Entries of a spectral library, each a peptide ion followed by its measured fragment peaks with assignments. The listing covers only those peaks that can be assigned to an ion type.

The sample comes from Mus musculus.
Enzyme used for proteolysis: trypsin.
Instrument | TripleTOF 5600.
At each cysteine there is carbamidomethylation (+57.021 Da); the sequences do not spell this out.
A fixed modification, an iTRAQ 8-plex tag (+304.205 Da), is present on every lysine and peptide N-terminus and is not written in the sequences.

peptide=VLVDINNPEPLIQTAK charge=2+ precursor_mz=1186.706
324.227; 12 int. PLI | 376.279; 12 a1 | 404.277; 98 b1 |
451.311; 28 y1 | 489.379; 14 a2 | 517.360; 79 b2 |
522.351; 41 y2 | 588.437; 17 a3 | 616.429; 36 b3 |
623.396; 31 y3 | 731.462; 74 b4 | 734.423; 12 y4-NH3 |
751.458; 50 y4 | 844.548; 38 b5 | 864.546; 27 y5 |
958.582; 43 b6 | 1055.623; 17 b7-NH3 | 1072.632; 84 b7 |
1074.693; 54 y7 | 1178.183; 31 prec-NH3^2+ | 1203.734; 21 y8 |
1281.711; 19 b9-NH3 | 1298.717; 24 b9 | 1300.776; 100 y9 |
1414.802; 19 y10
How sure: 99%

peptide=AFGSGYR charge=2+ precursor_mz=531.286
158.092; 69 y1-NH3 | 175.117; 100 y1 | 261.132; 23 y5-H2O^2+ |
321.160; 31 y2-NH3 | 376.253; 89 b1 | 465.216; 33 y4-NH3 |
482.239; 21 y4 | 539.260; 58 y5 | 580.343; 47 b3 |
667.380; 22 b4 | 669.304; 21 y6-NH3 | 686.329; 76 y6
How sure: 99%

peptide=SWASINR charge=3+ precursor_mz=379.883
159.091; 100 imm W | 175.118; 47 y1 | 272.133; 33 y2-NH3 |
289.164; 19 y2 | 305.211; 11 tag ion | 385.214; 6 y3-NH3 |
392.240; 32 b1 | 402.246; 20 y3 | 489.280; 58 y4 |
542.307; 11 y5-H2O | 550.328; 6 a2 | 560.315; 38 y5 |
578.321; 7 b2
How sure: 99%

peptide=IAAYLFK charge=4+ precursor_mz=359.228
136.077; 100 imm Y | 143.082; 4 int. AA | 305.211; 14 tag ion |
390.301; 6 a1 | 418.293; 33 b1 | 451.312; 24 y1 |
489.328; 32 b2 | 532.371; 4 a3 | 560.373; 24 b3 |
598.384; 16 y2 | 695.429; 5 a4 | 711.464; 7 y3 |
723.437; 7 b4
How sure: 99%